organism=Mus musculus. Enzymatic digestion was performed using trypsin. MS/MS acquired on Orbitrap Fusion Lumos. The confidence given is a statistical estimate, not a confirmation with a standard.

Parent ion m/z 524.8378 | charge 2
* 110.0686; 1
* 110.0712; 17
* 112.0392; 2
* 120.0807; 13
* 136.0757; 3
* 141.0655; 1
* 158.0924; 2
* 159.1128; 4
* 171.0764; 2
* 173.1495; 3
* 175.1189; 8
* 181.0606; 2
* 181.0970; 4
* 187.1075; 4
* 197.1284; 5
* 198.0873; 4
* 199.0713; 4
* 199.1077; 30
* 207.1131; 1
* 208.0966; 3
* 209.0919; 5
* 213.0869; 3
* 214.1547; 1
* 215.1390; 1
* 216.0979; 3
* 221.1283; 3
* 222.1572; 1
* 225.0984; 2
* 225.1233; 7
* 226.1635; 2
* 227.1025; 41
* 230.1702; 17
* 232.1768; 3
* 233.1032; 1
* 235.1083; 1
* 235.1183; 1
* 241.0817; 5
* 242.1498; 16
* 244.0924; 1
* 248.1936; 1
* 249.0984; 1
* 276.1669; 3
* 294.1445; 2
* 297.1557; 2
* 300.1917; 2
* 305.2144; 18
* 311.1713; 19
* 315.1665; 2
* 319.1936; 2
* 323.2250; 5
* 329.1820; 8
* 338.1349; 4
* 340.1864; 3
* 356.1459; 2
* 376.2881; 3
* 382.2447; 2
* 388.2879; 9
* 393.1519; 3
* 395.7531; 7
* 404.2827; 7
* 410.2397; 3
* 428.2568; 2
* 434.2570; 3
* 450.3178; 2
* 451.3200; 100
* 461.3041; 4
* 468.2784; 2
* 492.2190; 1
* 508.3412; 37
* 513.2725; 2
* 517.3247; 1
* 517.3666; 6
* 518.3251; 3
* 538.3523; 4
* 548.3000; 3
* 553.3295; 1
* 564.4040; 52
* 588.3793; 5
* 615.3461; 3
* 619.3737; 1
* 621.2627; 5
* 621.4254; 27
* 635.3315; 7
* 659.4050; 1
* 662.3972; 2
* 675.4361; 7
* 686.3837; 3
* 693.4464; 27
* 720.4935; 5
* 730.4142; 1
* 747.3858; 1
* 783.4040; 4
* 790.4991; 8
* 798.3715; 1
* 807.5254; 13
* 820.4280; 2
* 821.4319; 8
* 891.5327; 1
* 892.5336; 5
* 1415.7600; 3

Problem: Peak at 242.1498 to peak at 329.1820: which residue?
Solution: The distance between the peaks is 87.0322, which fits the residue mass of serine (S), 87.0320.

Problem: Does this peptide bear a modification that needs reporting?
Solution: Yes, record a TMTpro tag on K7.

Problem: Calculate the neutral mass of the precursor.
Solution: A neutral mass of 1047.661 Da follows from (m/z − 1.00728) × 2.

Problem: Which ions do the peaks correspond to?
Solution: a2 = 214.1547 | b2-NH3 = 225.1233 | b2 = 242.1498 | internal-QSV-H2O = 297.1557 | internal-SVL = 300.1917 | tag ion = 305.2144 | b3-H2O = 311.1713 | internal-QSV = 315.1665 | b3 = 329.1820 | y5-NH3²⁺ = 395.7531 | b4-H2O = 410.2397 | y1 = 451.3200 | y2 = 508.3412 | y3 = 621.4254 | y4 = 720.4935 | y5-NH3 = 790.4991 | y5 = 807.5254

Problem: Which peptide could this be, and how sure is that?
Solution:
#1 LQSVLGK(+304.21) 0.98

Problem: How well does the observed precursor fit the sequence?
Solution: Since the calculated m/z is 524.8379, the error works out to -0.2 ppm.

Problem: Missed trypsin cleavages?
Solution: No missed sites.